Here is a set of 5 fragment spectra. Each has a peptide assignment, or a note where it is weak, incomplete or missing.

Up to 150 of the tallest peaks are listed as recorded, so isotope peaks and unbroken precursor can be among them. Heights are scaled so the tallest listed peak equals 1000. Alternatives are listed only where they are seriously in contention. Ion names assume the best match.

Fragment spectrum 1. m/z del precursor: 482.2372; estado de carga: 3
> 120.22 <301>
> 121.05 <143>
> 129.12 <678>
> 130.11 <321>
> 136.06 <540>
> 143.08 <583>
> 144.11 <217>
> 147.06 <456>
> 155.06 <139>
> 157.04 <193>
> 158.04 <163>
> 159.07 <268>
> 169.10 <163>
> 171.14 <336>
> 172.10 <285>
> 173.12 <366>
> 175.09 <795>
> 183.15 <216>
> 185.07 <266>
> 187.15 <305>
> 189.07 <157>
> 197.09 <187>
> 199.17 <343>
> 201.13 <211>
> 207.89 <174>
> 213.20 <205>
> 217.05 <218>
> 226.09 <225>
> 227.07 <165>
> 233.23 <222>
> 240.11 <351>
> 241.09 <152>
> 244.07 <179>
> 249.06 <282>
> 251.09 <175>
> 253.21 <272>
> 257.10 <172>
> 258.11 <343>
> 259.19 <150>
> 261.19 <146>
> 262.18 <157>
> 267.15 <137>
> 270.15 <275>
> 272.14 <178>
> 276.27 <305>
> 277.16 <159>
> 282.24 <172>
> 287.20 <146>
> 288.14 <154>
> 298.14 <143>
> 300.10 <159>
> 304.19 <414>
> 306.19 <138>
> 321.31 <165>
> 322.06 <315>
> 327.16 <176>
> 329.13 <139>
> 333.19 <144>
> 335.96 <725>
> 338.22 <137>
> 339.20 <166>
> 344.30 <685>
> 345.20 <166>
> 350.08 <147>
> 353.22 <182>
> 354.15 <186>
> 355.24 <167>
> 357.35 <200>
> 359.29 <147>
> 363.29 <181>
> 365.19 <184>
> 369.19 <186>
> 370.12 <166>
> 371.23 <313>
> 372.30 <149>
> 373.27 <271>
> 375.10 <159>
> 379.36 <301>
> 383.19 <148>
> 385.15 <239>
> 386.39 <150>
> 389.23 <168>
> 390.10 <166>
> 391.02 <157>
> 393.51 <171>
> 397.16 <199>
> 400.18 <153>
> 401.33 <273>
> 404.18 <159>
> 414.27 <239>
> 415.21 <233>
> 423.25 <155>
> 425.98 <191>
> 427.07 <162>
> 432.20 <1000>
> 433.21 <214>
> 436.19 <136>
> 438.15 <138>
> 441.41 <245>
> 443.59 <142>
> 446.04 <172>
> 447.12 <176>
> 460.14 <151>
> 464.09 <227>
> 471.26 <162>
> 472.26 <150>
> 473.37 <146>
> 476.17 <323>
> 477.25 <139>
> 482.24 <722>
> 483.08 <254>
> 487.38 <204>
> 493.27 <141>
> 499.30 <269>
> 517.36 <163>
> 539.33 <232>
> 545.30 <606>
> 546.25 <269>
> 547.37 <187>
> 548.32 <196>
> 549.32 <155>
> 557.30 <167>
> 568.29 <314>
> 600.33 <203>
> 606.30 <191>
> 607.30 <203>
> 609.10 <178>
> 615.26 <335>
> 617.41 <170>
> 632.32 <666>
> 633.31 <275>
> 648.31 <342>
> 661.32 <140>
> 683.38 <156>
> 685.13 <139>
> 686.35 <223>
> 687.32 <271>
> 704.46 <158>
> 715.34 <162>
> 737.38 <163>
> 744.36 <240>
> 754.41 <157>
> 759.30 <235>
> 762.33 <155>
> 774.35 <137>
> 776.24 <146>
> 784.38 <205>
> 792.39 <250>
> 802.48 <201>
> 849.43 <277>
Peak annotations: y_1 175.09; y_2 304.19; y_3 432.20; y_4 545.30; y_5 632.32; b_2 270.15; b_3 371.23; b_4 499.30; b_3-H2O 353.22; b_5-H3PO4 568.29; precursor-H2O(3+) 476.17; imm F 120.22; y_3 13C 433.21; y_4 13C 546.25; y_5 13C 633.31
Candidate: IRTQS[Phospho]FSLQER
Estimated probability: 0.90
Could also be: IRT[Phospho]QSFSLQER (0.10)
Mods: phosphorylation on S5
Share of listed intensity explained: 17%
Protein: Nitric oxide synthase 3 (Nos3, P70313)
Organism: Mus musculus

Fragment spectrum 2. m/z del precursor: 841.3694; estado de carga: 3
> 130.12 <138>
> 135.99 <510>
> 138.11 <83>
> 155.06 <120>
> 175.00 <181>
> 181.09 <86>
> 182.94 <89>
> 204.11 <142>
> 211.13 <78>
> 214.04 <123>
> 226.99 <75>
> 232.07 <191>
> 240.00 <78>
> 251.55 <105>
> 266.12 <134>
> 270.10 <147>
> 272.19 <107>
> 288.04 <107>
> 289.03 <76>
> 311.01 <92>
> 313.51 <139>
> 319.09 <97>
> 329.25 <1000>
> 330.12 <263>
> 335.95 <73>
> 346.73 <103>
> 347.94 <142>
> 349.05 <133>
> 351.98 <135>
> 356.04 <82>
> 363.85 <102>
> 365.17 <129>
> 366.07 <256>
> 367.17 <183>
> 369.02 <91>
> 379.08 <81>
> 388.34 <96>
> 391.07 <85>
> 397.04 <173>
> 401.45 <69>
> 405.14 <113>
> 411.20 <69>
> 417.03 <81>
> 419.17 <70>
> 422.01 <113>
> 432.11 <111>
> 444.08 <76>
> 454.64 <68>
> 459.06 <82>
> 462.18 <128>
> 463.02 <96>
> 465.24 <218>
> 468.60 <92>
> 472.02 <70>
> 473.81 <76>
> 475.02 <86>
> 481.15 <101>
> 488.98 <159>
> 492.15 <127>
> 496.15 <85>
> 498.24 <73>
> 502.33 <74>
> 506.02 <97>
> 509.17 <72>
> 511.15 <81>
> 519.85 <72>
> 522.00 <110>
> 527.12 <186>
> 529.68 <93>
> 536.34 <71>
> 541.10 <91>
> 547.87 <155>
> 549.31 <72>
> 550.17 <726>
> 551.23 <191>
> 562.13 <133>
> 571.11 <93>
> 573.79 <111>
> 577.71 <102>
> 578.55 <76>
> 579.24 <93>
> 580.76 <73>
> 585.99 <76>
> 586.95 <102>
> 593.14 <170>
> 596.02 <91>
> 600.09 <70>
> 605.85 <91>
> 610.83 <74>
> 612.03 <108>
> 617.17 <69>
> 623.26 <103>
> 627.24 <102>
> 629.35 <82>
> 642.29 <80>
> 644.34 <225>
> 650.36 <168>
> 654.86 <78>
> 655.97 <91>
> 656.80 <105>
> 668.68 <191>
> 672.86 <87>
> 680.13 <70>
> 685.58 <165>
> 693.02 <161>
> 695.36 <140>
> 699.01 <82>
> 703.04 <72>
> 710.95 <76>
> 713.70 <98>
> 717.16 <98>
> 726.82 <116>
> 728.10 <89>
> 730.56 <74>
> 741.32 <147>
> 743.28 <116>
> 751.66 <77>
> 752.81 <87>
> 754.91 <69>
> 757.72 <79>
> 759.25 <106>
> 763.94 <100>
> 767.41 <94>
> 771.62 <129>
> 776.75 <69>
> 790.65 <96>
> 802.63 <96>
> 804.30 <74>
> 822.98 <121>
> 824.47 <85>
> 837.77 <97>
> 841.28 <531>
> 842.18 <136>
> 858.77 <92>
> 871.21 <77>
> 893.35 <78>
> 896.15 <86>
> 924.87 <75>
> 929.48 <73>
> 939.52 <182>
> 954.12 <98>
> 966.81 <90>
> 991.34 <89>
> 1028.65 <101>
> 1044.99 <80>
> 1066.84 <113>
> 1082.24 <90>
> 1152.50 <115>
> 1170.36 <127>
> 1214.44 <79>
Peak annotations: none made
Candidate: no peptide assigned

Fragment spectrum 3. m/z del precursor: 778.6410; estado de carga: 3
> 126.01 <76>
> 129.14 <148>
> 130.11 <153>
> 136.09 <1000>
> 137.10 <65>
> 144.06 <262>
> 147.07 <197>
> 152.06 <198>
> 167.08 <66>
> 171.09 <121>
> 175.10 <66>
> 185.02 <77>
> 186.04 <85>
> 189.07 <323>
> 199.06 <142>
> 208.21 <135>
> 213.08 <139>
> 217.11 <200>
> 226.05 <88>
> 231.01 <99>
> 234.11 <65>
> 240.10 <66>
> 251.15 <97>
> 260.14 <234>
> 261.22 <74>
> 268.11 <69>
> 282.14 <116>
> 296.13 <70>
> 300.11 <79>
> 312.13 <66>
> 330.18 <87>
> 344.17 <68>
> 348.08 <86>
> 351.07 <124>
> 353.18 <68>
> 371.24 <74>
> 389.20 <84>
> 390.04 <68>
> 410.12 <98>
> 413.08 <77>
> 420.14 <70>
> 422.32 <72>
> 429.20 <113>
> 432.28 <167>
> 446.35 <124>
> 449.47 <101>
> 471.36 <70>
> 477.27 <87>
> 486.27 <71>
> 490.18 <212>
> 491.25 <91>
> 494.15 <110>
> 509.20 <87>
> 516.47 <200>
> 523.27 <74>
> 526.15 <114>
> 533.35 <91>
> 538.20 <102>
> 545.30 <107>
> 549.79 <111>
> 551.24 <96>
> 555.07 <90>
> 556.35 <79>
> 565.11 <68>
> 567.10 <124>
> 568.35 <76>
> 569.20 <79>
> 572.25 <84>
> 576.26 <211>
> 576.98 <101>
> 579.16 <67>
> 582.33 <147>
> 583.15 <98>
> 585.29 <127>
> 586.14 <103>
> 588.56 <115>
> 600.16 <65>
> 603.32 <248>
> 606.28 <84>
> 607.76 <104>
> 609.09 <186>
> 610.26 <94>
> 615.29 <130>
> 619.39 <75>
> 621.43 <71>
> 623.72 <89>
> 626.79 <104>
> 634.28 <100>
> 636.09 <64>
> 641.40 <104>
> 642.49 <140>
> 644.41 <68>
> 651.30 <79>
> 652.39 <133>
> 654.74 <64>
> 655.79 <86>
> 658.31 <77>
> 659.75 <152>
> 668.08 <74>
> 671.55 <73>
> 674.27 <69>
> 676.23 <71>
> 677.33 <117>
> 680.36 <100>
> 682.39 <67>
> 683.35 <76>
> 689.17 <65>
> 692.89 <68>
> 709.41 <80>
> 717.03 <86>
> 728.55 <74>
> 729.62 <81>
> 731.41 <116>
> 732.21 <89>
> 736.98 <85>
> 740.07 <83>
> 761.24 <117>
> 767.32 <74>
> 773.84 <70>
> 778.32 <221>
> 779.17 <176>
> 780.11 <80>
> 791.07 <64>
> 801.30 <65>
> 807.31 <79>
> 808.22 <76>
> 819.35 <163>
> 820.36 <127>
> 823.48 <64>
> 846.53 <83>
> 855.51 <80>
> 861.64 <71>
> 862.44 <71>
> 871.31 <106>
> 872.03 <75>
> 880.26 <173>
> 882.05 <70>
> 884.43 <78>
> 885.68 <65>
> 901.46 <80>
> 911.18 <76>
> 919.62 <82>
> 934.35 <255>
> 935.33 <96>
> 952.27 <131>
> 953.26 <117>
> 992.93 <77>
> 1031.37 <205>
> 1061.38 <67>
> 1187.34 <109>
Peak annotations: y_1 147.07; y_2 260.14; y_3 389.20; y_4 490.18; y_5 603.32; y_7 819.35; y_9 1031.37; y_11(2+) 683.35; b_2 217.11; y_3-H2O 371.24; b_2-H2O 199.06; b_7-H2O 807.31; b_9-NH3 952.27; b_13-H3PO4(2+) 709.41; a_2 189.07; b_11(2+) or y_17(3+) 652.39; y_8 or y_16(2+) 934.35; imm Y 136.09; y_4 13C 491.25
Candidate: DTYSDRSGSS[Phospho]S[Phospho]PDSEITELK
Estimated probability: 0.45
Could also be: DTYSDRS[Phospho]GSSS[Phospho]PDSEITELK (0.10); DTYSDRSGS[Phospho]SS[Phospho]PDSEITELK (0.10); DTYS[Phospho]DRSGSSS[Phospho]PDSEITELK (0.05)

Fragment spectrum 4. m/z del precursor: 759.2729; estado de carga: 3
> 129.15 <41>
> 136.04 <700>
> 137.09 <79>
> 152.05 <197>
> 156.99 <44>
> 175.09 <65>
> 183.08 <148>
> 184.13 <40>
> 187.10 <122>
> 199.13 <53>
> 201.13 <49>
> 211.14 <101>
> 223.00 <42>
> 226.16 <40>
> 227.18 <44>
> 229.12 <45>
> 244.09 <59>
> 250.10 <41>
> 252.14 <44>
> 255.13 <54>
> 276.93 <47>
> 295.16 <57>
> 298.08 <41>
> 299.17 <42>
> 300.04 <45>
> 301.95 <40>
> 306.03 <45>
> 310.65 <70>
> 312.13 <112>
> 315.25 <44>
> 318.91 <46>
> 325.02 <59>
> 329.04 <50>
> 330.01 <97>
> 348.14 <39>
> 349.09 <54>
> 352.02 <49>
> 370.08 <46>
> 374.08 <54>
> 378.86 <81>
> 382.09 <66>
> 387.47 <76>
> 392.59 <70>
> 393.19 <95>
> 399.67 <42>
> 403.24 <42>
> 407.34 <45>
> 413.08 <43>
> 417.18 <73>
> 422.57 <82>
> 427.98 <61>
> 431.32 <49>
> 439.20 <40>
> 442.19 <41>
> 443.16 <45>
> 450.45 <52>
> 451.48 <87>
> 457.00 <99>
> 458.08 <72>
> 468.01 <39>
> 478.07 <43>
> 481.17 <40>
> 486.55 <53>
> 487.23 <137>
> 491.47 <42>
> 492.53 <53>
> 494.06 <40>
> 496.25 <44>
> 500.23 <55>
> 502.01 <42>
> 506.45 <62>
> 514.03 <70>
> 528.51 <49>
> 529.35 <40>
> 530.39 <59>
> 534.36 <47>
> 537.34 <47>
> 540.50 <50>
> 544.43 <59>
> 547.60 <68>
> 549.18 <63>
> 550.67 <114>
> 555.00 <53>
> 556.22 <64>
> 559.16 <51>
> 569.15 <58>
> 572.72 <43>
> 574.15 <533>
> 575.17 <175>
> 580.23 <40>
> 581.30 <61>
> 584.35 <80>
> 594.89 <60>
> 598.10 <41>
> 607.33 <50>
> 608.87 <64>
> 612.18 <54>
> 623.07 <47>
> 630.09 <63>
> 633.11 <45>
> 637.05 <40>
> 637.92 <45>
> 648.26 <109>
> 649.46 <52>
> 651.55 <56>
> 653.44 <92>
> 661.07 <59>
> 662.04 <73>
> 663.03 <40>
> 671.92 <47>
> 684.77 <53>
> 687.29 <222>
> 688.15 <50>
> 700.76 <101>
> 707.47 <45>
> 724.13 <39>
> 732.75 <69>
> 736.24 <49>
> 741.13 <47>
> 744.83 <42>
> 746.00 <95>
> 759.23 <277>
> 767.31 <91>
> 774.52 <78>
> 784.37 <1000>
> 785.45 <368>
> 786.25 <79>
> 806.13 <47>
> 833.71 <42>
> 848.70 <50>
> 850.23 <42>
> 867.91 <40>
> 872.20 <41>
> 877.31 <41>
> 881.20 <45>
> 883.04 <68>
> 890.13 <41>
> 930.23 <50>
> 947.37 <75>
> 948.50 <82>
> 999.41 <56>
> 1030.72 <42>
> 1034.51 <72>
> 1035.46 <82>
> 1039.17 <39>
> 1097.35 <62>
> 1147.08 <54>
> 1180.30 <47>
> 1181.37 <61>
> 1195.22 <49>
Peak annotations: y_1 175.09; y_3 329.04; y_5 487.23; y_6 574.15; y_7 687.29; y_8 784.37; y_8(2+) 393.19; y_9 947.37; b_7 741.13; y_3-NH3 312.13; y_8-NH3 767.31; imm Y 136.04; y_6 13C 575.17; y_7 13C 688.15; y_8 13C 785.45
Candidate: SRSSS[Phospho]VGS[Phospho]S[Phospho]SS[Phospho]YPISSAGPR
Estimated probability: 0.25
Could also be: SRSSS[Phospho]VGS[Phospho]SS[Phospho]S[Phospho]YPISSAGPR (0.20); SRS[Phospho]SS[Phospho]VGS[Phospho]SSS[Phospho]YPISSAGPR (0.10); SRSS[Phospho]S[Phospho]VGS[Phospho]SSS[Phospho]YPISSAGPR (0.10)

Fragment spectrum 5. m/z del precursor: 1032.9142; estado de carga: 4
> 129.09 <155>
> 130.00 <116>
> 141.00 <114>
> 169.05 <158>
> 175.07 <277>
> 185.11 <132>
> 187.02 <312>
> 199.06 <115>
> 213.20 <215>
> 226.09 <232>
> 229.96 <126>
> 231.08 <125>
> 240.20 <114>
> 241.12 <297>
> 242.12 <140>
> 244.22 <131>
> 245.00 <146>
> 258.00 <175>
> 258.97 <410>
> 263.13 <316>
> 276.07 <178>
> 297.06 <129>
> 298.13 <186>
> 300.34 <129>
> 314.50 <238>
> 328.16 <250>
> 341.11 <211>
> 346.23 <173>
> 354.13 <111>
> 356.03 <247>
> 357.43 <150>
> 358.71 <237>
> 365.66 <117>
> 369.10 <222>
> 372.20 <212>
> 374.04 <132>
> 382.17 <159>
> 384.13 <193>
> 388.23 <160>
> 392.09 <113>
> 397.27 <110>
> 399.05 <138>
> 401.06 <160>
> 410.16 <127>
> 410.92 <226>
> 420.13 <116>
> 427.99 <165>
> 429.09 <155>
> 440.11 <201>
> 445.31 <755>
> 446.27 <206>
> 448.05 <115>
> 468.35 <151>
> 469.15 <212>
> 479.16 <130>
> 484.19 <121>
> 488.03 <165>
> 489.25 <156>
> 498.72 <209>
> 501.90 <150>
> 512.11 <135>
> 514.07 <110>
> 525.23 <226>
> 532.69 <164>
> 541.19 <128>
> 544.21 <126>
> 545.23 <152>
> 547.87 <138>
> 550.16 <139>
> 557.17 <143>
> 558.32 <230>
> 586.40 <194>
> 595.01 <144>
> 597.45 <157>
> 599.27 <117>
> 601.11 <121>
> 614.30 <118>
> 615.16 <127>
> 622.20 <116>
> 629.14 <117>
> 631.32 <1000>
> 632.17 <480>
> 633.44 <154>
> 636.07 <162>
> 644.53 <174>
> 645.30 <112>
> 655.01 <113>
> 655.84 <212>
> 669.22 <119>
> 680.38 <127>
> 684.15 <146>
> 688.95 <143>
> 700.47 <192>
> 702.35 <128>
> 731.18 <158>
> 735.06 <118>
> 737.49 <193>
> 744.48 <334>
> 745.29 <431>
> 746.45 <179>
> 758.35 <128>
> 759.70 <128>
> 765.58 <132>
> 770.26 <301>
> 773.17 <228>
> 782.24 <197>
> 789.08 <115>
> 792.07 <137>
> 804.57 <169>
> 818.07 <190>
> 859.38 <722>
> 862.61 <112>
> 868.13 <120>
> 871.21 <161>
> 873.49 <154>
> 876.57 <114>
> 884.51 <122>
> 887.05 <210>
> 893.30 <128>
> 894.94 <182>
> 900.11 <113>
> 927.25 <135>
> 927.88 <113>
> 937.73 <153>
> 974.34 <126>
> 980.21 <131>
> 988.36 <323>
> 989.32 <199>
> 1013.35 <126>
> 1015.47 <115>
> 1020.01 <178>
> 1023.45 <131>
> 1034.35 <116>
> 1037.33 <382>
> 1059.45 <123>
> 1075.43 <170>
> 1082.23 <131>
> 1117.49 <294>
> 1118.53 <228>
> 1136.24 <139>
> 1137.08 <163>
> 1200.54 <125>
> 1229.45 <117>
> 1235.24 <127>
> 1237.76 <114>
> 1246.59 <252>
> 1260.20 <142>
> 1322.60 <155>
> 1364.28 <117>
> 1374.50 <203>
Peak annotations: none made
Candidate: unknown

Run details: The sample material stems from Mus musculus. The instrument was Orbitrap Fusion Lumos. Expect fragment mass errors of up to 0.5 m/z.